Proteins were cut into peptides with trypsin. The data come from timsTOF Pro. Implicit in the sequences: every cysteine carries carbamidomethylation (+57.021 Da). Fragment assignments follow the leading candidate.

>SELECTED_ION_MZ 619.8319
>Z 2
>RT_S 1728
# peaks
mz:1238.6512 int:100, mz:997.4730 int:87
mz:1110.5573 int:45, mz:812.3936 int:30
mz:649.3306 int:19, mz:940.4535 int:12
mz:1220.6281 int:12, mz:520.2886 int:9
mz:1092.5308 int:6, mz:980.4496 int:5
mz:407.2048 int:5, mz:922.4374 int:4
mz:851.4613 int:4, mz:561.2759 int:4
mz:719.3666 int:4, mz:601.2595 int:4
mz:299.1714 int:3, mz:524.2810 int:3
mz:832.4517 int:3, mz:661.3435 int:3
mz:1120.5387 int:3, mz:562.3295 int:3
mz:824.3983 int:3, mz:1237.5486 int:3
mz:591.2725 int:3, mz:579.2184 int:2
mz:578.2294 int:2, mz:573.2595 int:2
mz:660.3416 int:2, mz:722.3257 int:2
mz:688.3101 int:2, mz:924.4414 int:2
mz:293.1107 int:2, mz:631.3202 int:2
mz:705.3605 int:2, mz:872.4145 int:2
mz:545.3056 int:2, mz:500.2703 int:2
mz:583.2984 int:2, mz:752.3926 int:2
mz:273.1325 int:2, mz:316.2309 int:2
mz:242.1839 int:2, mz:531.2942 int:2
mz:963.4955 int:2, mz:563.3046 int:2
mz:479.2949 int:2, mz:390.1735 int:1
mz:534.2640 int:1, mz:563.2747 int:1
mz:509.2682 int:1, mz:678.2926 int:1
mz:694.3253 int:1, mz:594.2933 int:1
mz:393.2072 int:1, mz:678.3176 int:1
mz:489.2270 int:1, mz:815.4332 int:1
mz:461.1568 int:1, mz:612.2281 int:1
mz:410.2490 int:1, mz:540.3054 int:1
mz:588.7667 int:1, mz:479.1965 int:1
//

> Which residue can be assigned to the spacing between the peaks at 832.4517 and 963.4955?
Delta = 131.0438; match: methionine (M) (residue mass 131.0405).

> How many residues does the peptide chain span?
It has 10 residues.

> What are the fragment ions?
mz,ion
407.2048,y3 +MTR
520.2886,y4 +I
649.3306,y5 +E
812.3936,y6 +Y
940.4535,y7 +Q
997.4730,y8 +G
1110.5573,y9 +L
242.1839,b2 +KL
719.3666,b6
832.4517,b7 +I
963.4955,b8 +M
631.3202,y5-H2O
922.4374,y7-H2O
980.4496,y8-NH3
815.4332,b7-NH3
1238.6512,precursor
293.1107,internal-YE
299.1714,internal-LGQ

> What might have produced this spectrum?
1) KLGQYEIMTR (99%)

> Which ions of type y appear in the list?
y3, y4, y5, y6, y7, y8 and y9.

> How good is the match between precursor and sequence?
Compared with the calculated m/z (619.8317), the error amounts to +0.3 ppm.

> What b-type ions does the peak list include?
b2, b6, b7 and b8.

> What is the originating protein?
Inter-alpha-trypsin inhibitor heavy chain H3 (LOC110527952, A0A8C7WC54, Oncorhynchus mykiss), residues 173 to 182; number of other genes with the same peptide: 5.